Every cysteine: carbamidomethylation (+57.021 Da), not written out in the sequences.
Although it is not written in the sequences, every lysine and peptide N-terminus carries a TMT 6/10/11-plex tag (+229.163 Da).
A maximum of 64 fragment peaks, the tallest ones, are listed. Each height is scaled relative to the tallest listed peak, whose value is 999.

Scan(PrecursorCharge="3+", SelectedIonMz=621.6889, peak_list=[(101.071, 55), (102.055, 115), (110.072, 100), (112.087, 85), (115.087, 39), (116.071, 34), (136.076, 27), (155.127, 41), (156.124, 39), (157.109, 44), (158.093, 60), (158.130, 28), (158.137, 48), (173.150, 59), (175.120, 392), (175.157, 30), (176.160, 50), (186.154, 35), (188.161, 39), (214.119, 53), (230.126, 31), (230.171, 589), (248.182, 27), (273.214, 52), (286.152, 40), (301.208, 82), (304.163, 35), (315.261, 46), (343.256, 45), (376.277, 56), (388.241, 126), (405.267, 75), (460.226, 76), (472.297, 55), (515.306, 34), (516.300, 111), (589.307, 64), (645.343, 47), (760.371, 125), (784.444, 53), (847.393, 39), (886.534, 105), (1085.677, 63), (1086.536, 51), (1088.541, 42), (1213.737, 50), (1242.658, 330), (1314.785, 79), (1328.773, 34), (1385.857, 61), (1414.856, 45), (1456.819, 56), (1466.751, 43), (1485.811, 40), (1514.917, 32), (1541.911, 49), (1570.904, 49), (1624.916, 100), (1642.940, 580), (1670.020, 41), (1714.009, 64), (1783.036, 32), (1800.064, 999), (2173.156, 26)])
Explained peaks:
m/z 230.171: cleaved tag
m/z 175.120: y1+
m/z 102.055: immonium E
m/z 112.087: immonium R-NH3
m/z 1314.785: b7+
m/z 1085.677: b5+
m/z 158.093: y1-NH3+
m/z 1456.819: y10-CH4SO+
m/z 101.071: immonium Q
m/z 472.297: b2+
m/z 1213.737: b6+
m/z 1541.911: b9+
m/z 315.261: a1+
m/z 343.256: b1+
m/z 157.109: y1-H2O+
Best hit: LEQQKQTVQM[+15.9949]R [confident]
Modifications: oxidation on M10
Elemental formula: C73[13C]8H141N21[15N]2O24S
Calculated monoisotopic mass: 1862.0450 Da
Mass error: -0.0 ppm
Matched intensity: 29%
Bonds covered: 7 of 10
From protein: Hepatocyte growth factor-regulated tyrosine kinase substrate (HGS, O14964)
Protein positions: 547-557
Organism: Homo sapiens
Residues whose order the peaks leave open: Q3-K5, V8-Q9

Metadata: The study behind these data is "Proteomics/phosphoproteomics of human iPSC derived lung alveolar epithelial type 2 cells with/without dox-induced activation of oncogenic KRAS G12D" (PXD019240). The sample was prepared from Homo sapiens. Recorded for this sample: strain: iPSC line with NKX2-1 GFP and SFTPC tdTomato reporters; material: iPSC-derived alveolar epithelial type 2 cells; genotype: doxycycline-inducible KRAS G12D in AAVS1; extract: whole proteome; tmt mix: doxycycline vs vehicle. Proteins were cut into peptides with trypsin. Measured on Q Exactive HF-X. The software merged each recognised isotope cluster into one peak at charge 1.